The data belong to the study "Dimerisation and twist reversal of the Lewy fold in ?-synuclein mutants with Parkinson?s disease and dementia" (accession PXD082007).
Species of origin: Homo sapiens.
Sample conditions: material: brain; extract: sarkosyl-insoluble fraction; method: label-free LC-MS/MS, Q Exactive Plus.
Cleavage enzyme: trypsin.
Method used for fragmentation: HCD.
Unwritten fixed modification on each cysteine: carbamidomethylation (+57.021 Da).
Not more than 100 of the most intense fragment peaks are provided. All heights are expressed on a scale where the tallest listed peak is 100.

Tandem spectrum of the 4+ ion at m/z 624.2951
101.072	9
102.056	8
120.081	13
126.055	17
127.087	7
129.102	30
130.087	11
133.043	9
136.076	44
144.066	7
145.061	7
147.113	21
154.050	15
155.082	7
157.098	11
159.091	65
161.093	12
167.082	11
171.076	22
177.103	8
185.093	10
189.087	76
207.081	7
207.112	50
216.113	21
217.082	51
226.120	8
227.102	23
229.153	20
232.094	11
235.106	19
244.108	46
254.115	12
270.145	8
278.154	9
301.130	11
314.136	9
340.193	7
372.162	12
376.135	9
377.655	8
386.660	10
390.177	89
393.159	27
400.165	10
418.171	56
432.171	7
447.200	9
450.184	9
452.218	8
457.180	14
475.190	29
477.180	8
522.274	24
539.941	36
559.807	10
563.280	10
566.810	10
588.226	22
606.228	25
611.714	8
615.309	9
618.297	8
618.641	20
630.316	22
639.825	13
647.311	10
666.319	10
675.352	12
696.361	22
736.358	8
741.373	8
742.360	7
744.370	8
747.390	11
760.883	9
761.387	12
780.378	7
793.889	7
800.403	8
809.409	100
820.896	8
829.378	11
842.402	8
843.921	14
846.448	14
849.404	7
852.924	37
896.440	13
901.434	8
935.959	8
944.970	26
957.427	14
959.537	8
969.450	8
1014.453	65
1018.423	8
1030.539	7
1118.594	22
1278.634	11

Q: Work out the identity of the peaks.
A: 147.113 = y1 +K, 278.154 = y2 +M, 522.274 = y4 +PF, 1118.594 = y9, 559.807 = y9^2, 1278.634 = y10 +C, 639.825 = y10^2, 696.361 = y11^2 +I, 760.883 = y12^2 +E, 809.409 = y13^2 +P, 539.941 = y13^3, 852.924 = y14^2 +S, 896.440 = y15^2 +S, 944.970 = y16^2 +P, 630.316 = y16^3, 217.082 = b2 +SE, 129.102 = y1-H2O, 130.087 = y1-NH3, 800.403 = y13-H2O^2, 843.921 = y14-H2O^2, 935.959 = y16-H2O^2, 588.226 = b6-H2O, 189.087 = a2, 314.136 = SPE internal, 102.056 = immonium E, 120.081 = immonium F, 133.043 = immonium C(cam), 761.387 = y12^2 13C

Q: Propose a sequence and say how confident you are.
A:
- SETSSNPSSPEICPNKEKPFMK: 99%

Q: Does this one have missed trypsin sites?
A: Missed cleavage count: 1; located after K16.

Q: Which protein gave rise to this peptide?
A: Rap1 GTPase-activating protein 2 (RAP1GAP2, Q684P5), residues 605 to 626.

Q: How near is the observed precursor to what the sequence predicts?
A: Against the calculated m/z of 624.2952, the error is -0.1 ppm.